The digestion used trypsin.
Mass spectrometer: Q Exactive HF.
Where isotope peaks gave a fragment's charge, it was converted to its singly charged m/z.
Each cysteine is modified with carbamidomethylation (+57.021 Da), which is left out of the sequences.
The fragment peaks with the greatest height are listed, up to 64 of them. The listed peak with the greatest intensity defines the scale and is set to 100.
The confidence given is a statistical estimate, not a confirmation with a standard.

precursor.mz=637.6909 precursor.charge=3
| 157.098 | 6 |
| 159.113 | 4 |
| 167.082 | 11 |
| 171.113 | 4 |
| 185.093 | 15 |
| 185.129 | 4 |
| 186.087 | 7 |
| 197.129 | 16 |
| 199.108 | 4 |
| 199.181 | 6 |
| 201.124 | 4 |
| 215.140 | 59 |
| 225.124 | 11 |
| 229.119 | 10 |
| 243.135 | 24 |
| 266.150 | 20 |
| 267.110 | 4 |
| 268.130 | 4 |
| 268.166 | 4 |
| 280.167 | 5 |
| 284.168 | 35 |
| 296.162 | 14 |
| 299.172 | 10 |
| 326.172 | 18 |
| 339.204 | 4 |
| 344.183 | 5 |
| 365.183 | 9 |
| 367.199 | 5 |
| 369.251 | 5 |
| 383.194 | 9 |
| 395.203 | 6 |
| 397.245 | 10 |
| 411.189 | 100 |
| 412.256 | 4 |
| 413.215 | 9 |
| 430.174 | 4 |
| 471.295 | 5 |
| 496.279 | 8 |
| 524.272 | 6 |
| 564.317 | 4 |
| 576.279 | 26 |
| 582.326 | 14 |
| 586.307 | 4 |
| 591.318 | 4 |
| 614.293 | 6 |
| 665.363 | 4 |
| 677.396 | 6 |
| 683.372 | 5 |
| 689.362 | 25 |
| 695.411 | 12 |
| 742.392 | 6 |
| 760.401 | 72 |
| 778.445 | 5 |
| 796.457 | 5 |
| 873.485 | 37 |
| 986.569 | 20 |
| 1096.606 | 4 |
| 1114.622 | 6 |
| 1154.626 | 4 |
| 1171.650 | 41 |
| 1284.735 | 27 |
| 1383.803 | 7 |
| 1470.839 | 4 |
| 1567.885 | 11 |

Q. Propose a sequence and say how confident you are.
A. ELTPSVLGQLIALYEHK
Est. probability: 99%

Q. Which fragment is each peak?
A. 157.10: internal PS-CO; 167.08: internal PS-H2O; 171.11: internal LG; 185.09: internal PS; 185.13: internal IA; 186.09: internal GQ; 199.11: internal TP; 215.14: a2; 225.12: b2-H2O; 243.14: b2; 267.11: internal EH; 299.17: internal LGQ; 326.17: b3-H2O; 344.18: b3; 395.20: y3-H2O; 397.25: internal PSVL; 412.26: internal LGQL; 413.22: y3; 430.17: internal YEH; 576.28: y4; 582.33: internal PSVLGQ; 689.36: y5; 742.39: y6-H2O; 760.40: y6; 873.49: y7; 986.57: y8; 1114.62: y9; 1154.63: y10-NH3; 1171.65: y10; 1284.74: y11; 1383.80: y12; 1470.84: y13; 1567.89: y14

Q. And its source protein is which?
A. Glucose-6-phosphate isomerase (pgi, A0ABY3Z9F7), residues 475 to 491.